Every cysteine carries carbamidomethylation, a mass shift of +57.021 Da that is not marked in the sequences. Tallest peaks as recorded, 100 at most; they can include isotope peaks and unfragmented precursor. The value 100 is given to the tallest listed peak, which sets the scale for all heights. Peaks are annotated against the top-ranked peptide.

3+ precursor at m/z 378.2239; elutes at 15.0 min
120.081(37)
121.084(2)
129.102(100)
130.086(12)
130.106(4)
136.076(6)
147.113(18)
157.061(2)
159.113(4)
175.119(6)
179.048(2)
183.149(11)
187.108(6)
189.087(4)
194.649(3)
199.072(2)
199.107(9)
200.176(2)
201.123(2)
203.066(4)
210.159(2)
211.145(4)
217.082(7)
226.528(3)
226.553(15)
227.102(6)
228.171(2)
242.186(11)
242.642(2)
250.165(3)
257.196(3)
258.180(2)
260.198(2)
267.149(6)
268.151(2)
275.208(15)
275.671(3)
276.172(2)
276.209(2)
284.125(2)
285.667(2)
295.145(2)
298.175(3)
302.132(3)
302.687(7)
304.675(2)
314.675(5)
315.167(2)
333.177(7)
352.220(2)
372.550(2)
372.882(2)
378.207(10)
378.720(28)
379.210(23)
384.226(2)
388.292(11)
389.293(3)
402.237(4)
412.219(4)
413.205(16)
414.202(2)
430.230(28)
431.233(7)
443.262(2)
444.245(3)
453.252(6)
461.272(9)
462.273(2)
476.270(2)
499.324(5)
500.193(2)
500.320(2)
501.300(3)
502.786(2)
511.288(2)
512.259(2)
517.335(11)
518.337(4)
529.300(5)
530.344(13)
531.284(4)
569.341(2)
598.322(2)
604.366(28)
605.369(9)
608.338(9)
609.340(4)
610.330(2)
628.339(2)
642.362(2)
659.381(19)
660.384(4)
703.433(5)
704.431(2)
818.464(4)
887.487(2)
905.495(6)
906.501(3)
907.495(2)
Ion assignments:
147.113  y1 +K
275.208  y2 +K
388.292  y3 +L
194.649  y3²⁺
517.335  y4 +E
604.366  y5 +S
302.687  y5²⁺
703.433  y6 +V
352.220  y6²⁺
818.464  y7 +D
905.495  y8 +S
453.252  y8²⁺
502.786  y9²⁺ +V
228.171  b2 +KV
430.230  b4 +SD
529.300  b5 +V
129.102  y1-H2O
130.086  y1-NH3
257.196  y2-H2O
258.180  y2-NH3
499.324  y4-H2O
250.165  y4-H2O²⁺
887.487  y8-H2O
444.245  y8-H2O²⁺
210.159  b2-H2O
211.145  b2-NH3
298.175  b3-NH3
412.219  b4-H2O
413.205  b4-NH3
511.288  b5-H2O
598.322  b6-H2O
200.176  a2
402.237  a4
501.300  a5
372.550  precursor-NH3³⁺
284.125  int. VSD-H2O
302.132  int. VSD
130.106  y1-H2O iso1
276.209  y2 iso1
372.882  precursor-NH3³⁺ iso1
389.293  y3 iso1
431.233  b4 iso1
518.337  y4 iso1
605.369  y5 iso1
704.431  y6 iso1
906.501  y8 iso1
Peptide: KVSDVSELKK [0.99]
Mods: none | Elemental formula: C49H89N13O17 | Precursor mass error: -0.1 ppm | Intensity explained: 53% | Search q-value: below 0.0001 | Protein match: Glycosyl hydrolase-like 10 domain-containing protein (Ferpe_1019, H9UC85) | Residues the ladder does not order: none

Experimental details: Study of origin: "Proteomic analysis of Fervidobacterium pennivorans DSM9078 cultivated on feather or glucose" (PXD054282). The sample under study is from Fervidobacterium pennivorans DSM 9078. The study asks which enzymes the thermophilic anaerobe Fervidobacterium pennivorans DSM 9078 uses to degrade chicken feather keratin. Cells were grown with feather or glucose as the sole carbon source, and both the cellular proteome and the exoproteome were analysed by label-free shotgun proteomics. The sample: strain: DSM 9078; genome: CP003260. The proteins underwent trypsin digestion. For these measurements the instrument was Orbitrap Exploris 480.